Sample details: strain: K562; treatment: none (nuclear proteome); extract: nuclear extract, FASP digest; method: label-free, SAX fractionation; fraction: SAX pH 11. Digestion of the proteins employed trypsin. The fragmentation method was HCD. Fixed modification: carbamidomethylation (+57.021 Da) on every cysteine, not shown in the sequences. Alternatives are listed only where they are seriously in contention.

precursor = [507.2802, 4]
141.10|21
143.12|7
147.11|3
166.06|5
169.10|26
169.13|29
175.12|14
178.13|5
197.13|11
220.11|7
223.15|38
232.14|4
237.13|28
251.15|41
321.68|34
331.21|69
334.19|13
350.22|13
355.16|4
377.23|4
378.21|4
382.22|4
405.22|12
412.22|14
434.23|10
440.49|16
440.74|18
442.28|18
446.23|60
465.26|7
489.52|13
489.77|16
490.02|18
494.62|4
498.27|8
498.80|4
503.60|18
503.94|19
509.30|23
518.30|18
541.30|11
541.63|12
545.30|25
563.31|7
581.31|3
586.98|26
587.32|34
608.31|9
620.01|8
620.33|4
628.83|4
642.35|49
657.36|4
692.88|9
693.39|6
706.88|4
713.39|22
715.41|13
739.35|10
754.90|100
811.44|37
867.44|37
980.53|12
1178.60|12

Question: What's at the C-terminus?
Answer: It is arginine (R).

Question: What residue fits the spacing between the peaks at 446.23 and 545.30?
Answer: The observed gap, 99.07, agrees with the residue mass of valine (V), 99.07.

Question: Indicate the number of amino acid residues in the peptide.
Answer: Its length is 18 residues.

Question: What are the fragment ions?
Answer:
mz,ion
141.10,a2
169.10,b2
169.13,internal PV-CO
175.12,y1
197.13,internal PV
223.15,internal HL-CO
232.14,y2
237.13,internal VH
251.15,internal HL
321.68,y6++
331.21,y3
334.19,internal PVH
350.22,internal VHL
377.23,a4
382.22,internal PQR
405.22,b4
440.49,y15++++
440.74,y15++++ isotope
446.23,y4
465.26,y16++++
489.52,y17++++
489.77,y17++++ isotope
490.02,y17++++ 2nd isotope
498.80,b9++
503.60,y13+++
503.94,y13+++ isotope
541.30,y14+++
541.63,y14+++ isotope
545.30,y5
563.31,b10++
586.98,y15+++
587.32,y15+++ isotope
608.31,internal PQRPE
620.01,y16+++
628.83,b11++
642.35,y6
692.88,b12++
739.35,internal PQRPEM
754.90,y13++
811.44,y14++

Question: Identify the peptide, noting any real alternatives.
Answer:
1. APVHLPQRPEMKPVDVGR, probability 0.99